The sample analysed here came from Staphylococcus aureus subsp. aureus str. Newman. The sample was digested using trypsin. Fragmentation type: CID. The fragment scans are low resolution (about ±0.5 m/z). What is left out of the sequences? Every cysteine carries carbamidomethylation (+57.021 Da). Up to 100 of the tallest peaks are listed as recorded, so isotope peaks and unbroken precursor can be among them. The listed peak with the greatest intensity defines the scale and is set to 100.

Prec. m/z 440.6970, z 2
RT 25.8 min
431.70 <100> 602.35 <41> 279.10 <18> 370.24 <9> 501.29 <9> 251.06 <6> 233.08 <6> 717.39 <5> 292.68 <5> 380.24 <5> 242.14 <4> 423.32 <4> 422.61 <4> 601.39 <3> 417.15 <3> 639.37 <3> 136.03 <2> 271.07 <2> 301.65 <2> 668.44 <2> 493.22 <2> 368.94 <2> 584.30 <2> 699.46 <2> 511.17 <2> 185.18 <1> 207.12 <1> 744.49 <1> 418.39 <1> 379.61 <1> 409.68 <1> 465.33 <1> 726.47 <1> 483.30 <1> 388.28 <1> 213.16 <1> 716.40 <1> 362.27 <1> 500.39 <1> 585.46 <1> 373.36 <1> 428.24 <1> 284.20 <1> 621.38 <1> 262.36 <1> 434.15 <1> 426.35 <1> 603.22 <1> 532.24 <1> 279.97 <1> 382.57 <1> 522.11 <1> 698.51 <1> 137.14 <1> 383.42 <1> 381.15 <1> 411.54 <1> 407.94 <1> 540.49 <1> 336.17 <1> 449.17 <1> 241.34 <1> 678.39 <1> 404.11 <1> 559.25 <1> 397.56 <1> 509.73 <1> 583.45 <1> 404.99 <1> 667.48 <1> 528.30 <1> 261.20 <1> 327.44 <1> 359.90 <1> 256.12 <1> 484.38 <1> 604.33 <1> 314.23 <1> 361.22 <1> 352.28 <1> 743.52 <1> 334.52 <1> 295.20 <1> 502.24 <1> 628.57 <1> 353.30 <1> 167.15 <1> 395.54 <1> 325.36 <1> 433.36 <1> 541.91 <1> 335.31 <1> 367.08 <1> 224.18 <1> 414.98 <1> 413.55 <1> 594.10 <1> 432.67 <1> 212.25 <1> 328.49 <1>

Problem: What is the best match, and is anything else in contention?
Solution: YDTMQGR[Label:13C(6)15N(4)], probability 0.99

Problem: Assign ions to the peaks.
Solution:
242.14	y2
370.24	y3
501.29	y4
602.35	y5
717.39	y6
279.10	b2
380.24	b3
639.37	b5
292.68	y5-H2O²⁺
431.70	p-H2O²⁺
381.15	b3 13C
502.24	y4 13C
603.22	y5 13C

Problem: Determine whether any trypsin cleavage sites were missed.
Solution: None present.

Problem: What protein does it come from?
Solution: Glyceraldehyde-3-phosphate dehydrogenase (gapA, P0A038), residues 47 to 53 (shared; other genes: 10).

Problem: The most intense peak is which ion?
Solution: The peak at m/z 431.70 comes from p-H2O²⁺, that is, the whole peptide after loss of water.